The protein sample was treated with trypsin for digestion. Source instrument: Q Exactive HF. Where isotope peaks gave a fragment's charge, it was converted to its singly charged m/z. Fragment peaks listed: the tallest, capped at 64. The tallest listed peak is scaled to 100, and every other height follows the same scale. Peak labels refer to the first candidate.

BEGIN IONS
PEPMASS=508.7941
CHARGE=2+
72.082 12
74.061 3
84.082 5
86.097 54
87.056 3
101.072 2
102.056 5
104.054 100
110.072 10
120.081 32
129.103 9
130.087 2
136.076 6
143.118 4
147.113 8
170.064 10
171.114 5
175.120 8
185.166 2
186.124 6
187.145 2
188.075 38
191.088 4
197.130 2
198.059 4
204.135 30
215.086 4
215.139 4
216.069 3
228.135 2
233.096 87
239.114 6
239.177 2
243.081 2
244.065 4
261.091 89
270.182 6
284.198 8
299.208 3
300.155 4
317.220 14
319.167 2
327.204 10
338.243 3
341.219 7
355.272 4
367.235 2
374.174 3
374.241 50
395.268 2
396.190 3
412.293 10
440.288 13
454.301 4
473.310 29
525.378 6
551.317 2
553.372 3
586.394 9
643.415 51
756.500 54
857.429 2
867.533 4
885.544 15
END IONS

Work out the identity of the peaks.
147.113 → y(1)
204.135 → y(2)
317.220 → y(3)
374.241 → y(4)
473.310 → y(5)
586.394 → y(6)
643.415 → y(7)
756.500 → y(8)
885.544 → y(9)
261.091 → b(2)
374.174 → b(3)
129.103 → y(1)-H2O
130.087 → y(1)-NH3
186.124 → y(2)-H2O
299.208 → y(3)-H2O
867.533 → y(9)-H2O
243.081 → b(2)-H2O
233.096 → a(2)
143.118 → int(LG-CO)
171.114 → int(LG)
228.135 → int(GLG)
270.182 → int(GLV)
284.198 → int(LGL)
300.155 → int(ELG)
327.204 → int(GLVG)
72.082 → imm V
84.082 → imm K-NH3
86.097 → imm L/I
102.056 → imm E
104.054 → imm M

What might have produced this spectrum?
MELGLVGLGK - 0.99